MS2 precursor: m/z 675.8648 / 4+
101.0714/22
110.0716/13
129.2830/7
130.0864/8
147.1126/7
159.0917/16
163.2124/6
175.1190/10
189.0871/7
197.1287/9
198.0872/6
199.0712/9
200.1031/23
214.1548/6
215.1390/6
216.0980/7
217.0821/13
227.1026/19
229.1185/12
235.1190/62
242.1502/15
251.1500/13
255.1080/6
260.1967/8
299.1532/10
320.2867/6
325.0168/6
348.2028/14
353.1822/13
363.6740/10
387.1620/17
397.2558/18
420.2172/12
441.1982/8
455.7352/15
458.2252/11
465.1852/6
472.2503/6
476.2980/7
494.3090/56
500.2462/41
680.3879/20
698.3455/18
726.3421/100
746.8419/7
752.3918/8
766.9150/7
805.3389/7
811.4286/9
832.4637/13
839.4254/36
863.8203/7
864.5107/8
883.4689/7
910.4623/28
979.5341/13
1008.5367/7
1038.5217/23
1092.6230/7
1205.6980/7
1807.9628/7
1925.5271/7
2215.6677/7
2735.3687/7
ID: DRDIPELAQLQSEILDAIWPHLK (firm, 99%)
PTMs: none | Formula: C122H194N32O37 | Monoisotopic mass: 2699.4283 Da | Error: +0.7 ppm | Bond coverage: 16 of 22 | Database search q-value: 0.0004 | Species: Escherichia coli | Neutral mass: 2699.430 Da | Order not fixed by the main ion series: D1-D3, L10-E13, A17-I18
Annotated peaks: 101.0714 -> Imm-Q | 110.0716 -> Imm-H | 130.0864 -> y_1-17 | 147.1126 -> y_1 | 159.0917 -> Imm-W | 189.0871 -> internal SE-28 | 198.0872 -> internal QS-18 | 199.0712 -> internal SE-18 | 200.1031 -> internal AQ | 214.1548 -> internal QL-28 | 216.0980 -> internal QS | 217.0821 -> internal SE | 227.1026 -> internal PE | 229.1185 -> internal DI | 235.1190 -> internal PH | 242.1502 -> internal QL | 251.1500 -> internal HL | 255.1080 -> b_2-17 | 260.1967 -> y_2 | 299.1532 -> b_5^2 | 348.2028 -> internal PHL | 363.6740 -> b_6^2 | 387.1620 -> b_3 | 397.2558 -> y_3 | 420.2172 -> b_7^2 | 455.7352 -> b_8^2 | 458.2252 -> internal LQSE | 472.2503 -> a_4 | 476.2980 -> y_4-18 | 494.3090 -> y_4 | 500.2462 -> b_4 | 680.3879 -> y_5 | 698.3455 -> a_6 | 726.3421 -> b_6 | 766.9150 -> y_13-17^2 | 811.4286 -> a_7 | 839.4254 -> b_7 | 864.5107 -> y_7 | 910.4623 -> b_8 | 979.5341 -> y_8 | 1038.5217 -> b_9 | 1092.6230 -> y_9 | 1205.6980 -> y_10

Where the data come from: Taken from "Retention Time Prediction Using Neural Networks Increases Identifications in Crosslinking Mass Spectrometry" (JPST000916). Organism of origin: Escherichia coli. Sample conditions: strain: K-12 BW25113; material: cell lysate (soluble high molecular weight proteome); treatment: crosslinked with disuccinimidyl suberate; extract: SEC fractions pooled, SCX and hSAX fractionation; fraction: SCX 18, hSAX 10. Cleaved with trypsin. Spectrometer: Q Exactive.